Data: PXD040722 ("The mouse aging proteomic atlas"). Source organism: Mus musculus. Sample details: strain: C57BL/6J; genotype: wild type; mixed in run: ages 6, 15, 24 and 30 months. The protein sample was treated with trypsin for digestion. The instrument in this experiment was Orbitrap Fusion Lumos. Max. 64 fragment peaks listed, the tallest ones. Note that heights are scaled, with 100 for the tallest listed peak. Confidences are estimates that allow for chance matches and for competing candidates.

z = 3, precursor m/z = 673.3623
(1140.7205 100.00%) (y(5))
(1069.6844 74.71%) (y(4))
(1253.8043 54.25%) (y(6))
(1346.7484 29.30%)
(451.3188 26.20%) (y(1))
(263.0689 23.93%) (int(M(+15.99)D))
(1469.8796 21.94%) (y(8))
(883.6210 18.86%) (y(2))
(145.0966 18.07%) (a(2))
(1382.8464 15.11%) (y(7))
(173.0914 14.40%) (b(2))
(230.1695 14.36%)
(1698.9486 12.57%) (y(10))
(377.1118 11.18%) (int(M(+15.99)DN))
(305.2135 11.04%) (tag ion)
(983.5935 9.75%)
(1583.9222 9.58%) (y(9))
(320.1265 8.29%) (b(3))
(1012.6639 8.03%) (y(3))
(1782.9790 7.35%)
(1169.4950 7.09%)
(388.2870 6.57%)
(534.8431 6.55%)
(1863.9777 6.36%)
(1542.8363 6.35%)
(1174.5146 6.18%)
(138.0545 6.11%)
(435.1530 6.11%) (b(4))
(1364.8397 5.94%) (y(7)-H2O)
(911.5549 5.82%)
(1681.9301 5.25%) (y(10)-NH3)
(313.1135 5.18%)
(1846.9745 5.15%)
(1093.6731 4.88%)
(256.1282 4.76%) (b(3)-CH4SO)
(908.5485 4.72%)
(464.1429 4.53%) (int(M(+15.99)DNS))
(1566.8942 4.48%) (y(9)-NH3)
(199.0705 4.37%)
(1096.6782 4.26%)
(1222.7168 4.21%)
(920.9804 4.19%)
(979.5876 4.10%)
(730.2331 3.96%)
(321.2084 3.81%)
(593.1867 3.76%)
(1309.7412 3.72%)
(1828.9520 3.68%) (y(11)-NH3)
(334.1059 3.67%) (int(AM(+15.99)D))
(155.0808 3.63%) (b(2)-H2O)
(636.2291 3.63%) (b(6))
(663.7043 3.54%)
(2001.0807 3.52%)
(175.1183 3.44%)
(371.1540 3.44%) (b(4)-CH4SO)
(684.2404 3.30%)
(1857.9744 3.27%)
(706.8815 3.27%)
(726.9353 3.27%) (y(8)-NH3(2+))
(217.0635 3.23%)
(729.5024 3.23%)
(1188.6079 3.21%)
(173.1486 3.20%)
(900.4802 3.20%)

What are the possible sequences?
TAM(+15.99)DNSEIAGEK(+304.21)K(+304.21)
Match probability: 99%